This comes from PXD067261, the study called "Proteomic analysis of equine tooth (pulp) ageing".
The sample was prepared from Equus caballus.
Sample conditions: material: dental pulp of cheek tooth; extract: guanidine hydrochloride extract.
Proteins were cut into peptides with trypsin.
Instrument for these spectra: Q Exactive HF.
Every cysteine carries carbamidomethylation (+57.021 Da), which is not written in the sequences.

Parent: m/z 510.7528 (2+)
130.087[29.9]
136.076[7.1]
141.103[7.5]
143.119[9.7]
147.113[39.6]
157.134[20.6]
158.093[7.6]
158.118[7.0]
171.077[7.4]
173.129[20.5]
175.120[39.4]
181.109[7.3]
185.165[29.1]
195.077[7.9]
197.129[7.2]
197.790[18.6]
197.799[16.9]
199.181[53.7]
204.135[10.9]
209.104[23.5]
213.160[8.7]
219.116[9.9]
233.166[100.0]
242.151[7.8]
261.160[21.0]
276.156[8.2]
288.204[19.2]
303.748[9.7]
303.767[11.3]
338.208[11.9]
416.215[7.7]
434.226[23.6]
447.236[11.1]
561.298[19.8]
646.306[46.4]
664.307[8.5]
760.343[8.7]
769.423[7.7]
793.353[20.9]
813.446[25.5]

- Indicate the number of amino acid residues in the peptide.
  A total of 9 residues.

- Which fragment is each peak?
  y1 = 147.11 | y2 = 276.16 | y4 = 434.23 | y6 = 646.31 | y7 = 760.34 | b2 = 261.16 | y1-NH3 = 130.09 | y4-H2O = 416.22 | y4-NH3++ = 209.10 | a2 = 233.17

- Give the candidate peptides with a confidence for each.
  FLNPDGTEK
Certainty: good

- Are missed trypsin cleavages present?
  Zero missed sites.

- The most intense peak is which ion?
  Peak at m/z 233.166, assigned a2: the first 2 residues (FL), charge 1+, minus CO.

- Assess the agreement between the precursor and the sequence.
  Calc. m/z 510.7535, error -1.3 ppm.

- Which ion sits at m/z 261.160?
  mz=261.160; ion=b2; description=the first 2 residues (FL), charge 1+